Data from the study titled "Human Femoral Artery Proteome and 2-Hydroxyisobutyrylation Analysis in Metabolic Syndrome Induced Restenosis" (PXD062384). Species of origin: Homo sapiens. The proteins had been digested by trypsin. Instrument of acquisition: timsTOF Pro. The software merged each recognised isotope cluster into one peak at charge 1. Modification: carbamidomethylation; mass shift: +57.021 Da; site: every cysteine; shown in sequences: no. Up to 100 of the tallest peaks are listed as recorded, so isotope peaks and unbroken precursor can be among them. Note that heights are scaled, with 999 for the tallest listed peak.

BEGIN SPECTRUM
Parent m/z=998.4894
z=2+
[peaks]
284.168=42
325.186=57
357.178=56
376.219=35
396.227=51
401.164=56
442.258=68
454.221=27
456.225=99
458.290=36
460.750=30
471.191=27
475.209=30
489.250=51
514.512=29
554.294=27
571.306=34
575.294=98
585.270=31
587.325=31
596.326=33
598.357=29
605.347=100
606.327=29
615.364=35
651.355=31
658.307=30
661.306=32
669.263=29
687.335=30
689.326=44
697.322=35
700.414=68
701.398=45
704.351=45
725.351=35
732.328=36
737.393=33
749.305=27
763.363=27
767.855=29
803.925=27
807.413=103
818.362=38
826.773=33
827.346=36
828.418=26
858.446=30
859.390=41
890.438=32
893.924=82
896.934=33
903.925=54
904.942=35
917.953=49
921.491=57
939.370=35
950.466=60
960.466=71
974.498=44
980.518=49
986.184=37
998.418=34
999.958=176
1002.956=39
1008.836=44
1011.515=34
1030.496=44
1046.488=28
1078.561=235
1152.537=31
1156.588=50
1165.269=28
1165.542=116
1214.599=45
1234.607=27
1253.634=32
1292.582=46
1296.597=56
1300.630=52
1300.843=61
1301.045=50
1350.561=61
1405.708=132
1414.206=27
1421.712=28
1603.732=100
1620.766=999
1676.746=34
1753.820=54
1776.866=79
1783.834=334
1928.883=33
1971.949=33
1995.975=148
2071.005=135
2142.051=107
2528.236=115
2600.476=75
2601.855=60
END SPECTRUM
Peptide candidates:
1. VLYPQVMEFWQGQTNR, less likely
Observed mass: 1994.964 Da
Fragment assignments: b3 (376.219) | y5 (575.294) | int(PQVME) (585.270) | y11-H2O++ (689.326) | b6 (700.414) | y9 (1165.542) | y10 (1296.597) | b11 (1421.712) | y13-NH3 (1603.732) | y13 (1620.766) | y14 (1783.834) | parent (1995.975)